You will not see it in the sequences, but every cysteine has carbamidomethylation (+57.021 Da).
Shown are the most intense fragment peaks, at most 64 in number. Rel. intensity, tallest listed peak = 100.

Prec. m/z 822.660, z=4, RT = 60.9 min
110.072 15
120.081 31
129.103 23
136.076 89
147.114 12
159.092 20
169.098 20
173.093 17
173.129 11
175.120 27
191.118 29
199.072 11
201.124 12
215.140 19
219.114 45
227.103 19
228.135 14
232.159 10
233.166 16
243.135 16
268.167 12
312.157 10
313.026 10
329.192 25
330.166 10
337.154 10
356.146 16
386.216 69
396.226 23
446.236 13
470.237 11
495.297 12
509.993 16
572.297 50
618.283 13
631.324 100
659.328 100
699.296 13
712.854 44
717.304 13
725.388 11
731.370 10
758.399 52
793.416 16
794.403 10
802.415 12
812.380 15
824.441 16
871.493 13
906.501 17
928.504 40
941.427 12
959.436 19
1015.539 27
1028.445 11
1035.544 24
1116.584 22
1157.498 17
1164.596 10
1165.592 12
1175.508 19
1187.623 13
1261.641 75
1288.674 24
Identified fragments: 175.120 -> y1; 329.192 -> y3; 386.216 -> y4; 572.297 -> y5; 659.328 -> y6; 330.166 -> y6++; 758.399 -> y7; 928.504 -> y9; 1015.539 -> y10; 1116.584 -> y11; 1187.623 -> y12; 1288.674 -> y13; 1164.596 -> y23++; 173.093 -> b2; 717.304 -> b8; 959.436 -> b10; 1175.508 -> b12; 699.296 -> b8-H2O; 812.380 -> b9-H2O; 941.427 -> b10-H2O; 1157.498 -> b12-H2O; 169.098 -> internal-PA; 173.129 -> internal-VT-CO; 201.124 -> internal-VT; 215.140 -> internal-TL; 227.103 -> internal-EP; 228.135 -> internal-VQ; 243.135 -> internal-LE; 268.167 -> internal-PAV; 396.226 -> internal-PAVQ; 495.297 -> internal-PAVQV; 159.092 -> Imm-W
Proposed sequence: TAAEGEGTLESEPAVQVTEVTATSGLVSWGPGR isolated at M+1 (fairly confident)
PTMs: none; Formula: C140H224N38O53; Calculated monoisotopic mass: 3285.6001 Da; Matched intensity: 51%; Source protein: Leucine-rich repeat and fibronectin type-III domain-containing protein 4 (LRFN4, Q6PJG9); Location: 395-427; Organism: Homo sapiens; Measured neutral mass: 3286.611 Da (M+1 peak)

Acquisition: The biological material was derived from Homo sapiens. Enzymatic digestion was performed using trypsin. Fragmentation technique: HCD.